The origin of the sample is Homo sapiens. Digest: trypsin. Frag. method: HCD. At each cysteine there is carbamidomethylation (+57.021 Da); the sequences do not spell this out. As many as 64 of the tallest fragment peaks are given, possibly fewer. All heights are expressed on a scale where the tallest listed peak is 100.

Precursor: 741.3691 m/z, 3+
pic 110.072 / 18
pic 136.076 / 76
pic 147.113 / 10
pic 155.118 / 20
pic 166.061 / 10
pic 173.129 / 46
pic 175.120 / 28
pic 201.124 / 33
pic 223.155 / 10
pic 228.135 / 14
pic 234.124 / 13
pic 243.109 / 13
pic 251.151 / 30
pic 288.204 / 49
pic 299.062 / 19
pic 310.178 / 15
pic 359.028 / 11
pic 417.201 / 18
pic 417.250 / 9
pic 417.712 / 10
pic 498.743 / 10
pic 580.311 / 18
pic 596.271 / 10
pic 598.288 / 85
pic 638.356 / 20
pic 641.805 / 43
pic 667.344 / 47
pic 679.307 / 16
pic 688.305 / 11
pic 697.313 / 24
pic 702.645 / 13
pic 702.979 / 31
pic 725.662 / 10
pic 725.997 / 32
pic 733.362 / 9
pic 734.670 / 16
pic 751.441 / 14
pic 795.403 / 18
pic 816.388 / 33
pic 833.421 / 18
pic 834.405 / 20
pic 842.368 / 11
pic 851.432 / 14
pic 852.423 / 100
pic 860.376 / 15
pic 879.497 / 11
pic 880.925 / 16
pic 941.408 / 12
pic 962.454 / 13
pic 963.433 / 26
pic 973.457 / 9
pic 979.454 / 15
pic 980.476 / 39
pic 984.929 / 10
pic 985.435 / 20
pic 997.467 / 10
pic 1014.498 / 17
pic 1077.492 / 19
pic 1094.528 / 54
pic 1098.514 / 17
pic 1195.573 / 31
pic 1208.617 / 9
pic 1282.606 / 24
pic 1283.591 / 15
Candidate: [Acetyl]-LHDETLTYLNQGQSYEIR
P(correct): 0.90
Modified residues: acetylation on the N-terminus
Elemental formula: C97H148N26O34
Mass error: +9.1 ppm
Neutral mass: 2221.085 Da
Annotation: imm. H at 110.072 | imm. Y at 136.076 | y1 at 175.120 | y2 at 288.204 | y3 at 417.250 | y7-H2O++ at 417.712 | y4 at 580.311 | y5 at 667.344 | y6 at 795.403 | b7-H2O at 834.405 | y8 at 980.476 | b8-H2O at 997.467 | y9-NH3 at 1077.492 | y9 at 1094.528